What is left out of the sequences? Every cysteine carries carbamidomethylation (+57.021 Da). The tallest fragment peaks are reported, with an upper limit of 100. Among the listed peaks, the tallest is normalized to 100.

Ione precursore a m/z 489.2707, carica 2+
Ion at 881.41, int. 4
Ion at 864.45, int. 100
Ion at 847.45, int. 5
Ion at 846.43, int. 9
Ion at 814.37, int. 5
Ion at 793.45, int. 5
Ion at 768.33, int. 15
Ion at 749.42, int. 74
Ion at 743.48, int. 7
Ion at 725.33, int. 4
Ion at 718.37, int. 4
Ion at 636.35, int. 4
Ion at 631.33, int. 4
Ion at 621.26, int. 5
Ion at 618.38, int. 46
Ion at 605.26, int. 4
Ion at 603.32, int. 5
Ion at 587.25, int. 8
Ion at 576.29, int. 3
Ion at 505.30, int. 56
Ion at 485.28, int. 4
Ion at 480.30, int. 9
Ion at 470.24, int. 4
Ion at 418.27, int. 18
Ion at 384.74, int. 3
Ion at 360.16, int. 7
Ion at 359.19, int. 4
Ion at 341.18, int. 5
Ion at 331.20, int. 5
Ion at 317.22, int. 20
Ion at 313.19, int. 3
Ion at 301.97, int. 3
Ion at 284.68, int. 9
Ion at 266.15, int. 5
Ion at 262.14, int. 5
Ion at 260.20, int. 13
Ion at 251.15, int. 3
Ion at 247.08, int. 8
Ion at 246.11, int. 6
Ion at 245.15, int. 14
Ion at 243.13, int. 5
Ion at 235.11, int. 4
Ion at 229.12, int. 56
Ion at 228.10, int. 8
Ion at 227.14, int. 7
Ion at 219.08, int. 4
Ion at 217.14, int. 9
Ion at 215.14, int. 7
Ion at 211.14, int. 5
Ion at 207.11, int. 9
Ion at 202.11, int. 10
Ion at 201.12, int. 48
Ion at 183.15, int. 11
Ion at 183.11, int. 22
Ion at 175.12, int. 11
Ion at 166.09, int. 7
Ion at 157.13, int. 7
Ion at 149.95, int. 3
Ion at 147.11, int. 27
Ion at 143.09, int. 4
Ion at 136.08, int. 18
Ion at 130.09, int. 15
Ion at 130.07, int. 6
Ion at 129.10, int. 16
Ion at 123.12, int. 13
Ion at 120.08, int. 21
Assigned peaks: 147.11 = y1 +K, 260.20 = y2 +I, 317.22 = y3 +G, 418.27 = y4 +T, 505.30 = y5 +S, 618.38 = y6 +L, 749.42 = y7 +M, 864.45 = y8 +D, 229.12 = b2 +ID, 360.16 = b3 +M, 129.10 = y1-H2O, 130.09 = y1-NH3, 846.43 = y8-H2O, 201.12 = a2, 219.08 = int. DM-CO, 228.10 = int. STG-H2O, 246.11 = int. STG, 247.08 = int. DM, 359.19 = int. LSTG
Likeliest peptide: IDMLSTGIK
Confidence in the match: secure
Runners-up: -
Molecular formula: C42H76N10O14S; Error: +0.5 ppm; Bond coverage: 8 of 8; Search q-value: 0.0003; From protein: Cation efflux system protein CusA (cusA, Q8XBY1); Protein positions: 668-676; Species: Escherichia coli; Precursor neutral mass: 976.527 Da; Order taken from the database: none

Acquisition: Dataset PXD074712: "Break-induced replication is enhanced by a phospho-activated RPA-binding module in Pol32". Organisms in this study: Escherichia coli and Saccharomyces cerevisiae. Sample details: material: recombinant Trx-Pol32 RBM (aa 248-264) fusion protein expressed in E. coli; treatment: in vitro kinase reaction with TAP-tagged Cdc7. The proteins were cleaved with trypsin. Spectra from Orbitrap Exploris 480, fragmentation method HCD.